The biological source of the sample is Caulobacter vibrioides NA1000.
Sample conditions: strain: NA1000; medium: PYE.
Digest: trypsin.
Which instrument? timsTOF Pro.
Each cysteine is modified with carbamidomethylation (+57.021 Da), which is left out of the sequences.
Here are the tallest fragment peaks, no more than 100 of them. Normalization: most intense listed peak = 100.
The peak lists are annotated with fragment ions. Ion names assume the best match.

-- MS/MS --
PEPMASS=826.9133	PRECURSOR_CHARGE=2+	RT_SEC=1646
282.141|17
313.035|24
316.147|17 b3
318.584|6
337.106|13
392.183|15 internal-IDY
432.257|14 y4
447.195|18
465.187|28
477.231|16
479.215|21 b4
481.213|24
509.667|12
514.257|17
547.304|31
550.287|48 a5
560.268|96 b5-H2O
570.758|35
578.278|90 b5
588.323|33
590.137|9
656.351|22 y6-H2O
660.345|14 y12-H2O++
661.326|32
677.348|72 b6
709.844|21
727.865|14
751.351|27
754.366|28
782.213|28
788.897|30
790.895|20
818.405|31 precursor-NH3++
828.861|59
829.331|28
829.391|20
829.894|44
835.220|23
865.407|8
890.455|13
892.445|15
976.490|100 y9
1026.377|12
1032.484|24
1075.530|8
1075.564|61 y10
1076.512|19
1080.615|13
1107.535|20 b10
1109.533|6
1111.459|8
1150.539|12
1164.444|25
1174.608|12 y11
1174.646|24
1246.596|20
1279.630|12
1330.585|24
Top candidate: SIDYVVSTNQNVASR - fair